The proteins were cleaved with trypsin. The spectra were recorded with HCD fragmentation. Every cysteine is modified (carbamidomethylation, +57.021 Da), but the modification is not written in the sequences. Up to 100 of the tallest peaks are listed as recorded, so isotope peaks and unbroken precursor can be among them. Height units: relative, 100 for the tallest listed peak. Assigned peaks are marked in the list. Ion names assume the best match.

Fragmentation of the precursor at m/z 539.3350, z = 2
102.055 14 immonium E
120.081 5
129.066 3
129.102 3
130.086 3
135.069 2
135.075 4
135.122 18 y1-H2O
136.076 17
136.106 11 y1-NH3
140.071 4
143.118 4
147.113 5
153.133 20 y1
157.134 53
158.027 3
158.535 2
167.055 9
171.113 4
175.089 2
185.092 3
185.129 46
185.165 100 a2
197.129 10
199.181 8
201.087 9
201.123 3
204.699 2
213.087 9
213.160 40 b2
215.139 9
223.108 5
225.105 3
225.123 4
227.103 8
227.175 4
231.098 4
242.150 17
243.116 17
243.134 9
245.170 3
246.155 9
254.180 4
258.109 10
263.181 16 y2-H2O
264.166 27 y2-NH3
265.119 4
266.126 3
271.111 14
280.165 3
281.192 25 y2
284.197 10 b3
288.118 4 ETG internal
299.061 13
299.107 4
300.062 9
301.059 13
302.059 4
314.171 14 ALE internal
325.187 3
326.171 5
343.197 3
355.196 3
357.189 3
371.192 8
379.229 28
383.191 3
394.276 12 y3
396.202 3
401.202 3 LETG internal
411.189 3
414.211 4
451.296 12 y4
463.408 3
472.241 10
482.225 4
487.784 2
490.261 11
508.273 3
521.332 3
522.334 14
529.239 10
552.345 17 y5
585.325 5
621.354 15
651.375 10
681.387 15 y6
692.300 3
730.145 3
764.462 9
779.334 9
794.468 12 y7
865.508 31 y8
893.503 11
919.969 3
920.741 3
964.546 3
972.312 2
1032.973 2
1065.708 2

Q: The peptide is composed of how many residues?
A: Length: 10 residues.

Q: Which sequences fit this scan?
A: LVALETGIQK(+6)
Probability correct: 0.99

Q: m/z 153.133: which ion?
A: The ion y1 gives the peak at m/z 153.133; it corresponds to the last residue (K), charge 1+.

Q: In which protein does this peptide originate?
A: Pleckstrin homology-like domain family B member 1 (Phldb1, Q6PDH0), residues 785 to 794.

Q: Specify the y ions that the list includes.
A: y1, y2, y3, y4, y5, y6, y7 and y8.

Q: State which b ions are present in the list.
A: b2 and b3.